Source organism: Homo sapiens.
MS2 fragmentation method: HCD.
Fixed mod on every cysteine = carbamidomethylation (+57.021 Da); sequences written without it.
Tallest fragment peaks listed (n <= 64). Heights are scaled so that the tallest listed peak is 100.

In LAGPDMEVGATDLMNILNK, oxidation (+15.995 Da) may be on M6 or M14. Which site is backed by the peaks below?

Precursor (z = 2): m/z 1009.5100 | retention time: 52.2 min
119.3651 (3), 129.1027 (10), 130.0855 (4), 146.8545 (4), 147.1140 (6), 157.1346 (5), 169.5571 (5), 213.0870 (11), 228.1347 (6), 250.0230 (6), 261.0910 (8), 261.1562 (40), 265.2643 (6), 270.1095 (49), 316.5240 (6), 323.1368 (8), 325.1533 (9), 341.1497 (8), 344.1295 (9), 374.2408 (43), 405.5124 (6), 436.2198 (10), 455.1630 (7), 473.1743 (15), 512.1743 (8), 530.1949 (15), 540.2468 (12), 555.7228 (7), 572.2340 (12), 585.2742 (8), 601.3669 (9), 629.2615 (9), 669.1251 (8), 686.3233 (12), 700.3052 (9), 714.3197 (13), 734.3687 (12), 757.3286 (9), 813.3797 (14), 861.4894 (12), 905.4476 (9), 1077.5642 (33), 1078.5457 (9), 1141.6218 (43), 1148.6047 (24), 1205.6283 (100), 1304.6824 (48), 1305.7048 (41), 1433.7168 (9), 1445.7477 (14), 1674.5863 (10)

The modification is placed on M14, which gives LAGPDMEVGATDLM[Oxidation]NILNK. For y9+ at 1077.5642, y11+ at 1205.6283 and y12+ at 1304.6824, M14 gives a match and placement on M6 gives none.

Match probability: 99%
Peak labels: 129.10 [y1-H2O+], 130.09 [y1-NH3+], 147.11 [y1+], 157.13 [a2+], 213.09 [PD internal], 228.13 [NI internal], 261.09 [ME internal], 261.16 [y2+], 270.11 [GPD internal], 344.13 [PDM internal], 374.24 [y3+], 436.22 [b5-H2O+], 473.17 [PDME internal], 585.27 [b6+], 601.37 [y5+], 629.26 [PDMEVG internal], 686.32 [a7+], 714.32 [b7+], 813.38 [b8+], 861.49 [y7+], 1077.56 [y9+], 1141.62 [y11-CH4SO+], 1148.60 [y10+], 1205.63 [y11+], 1304.68 [y12+], 1433.72 [y13+]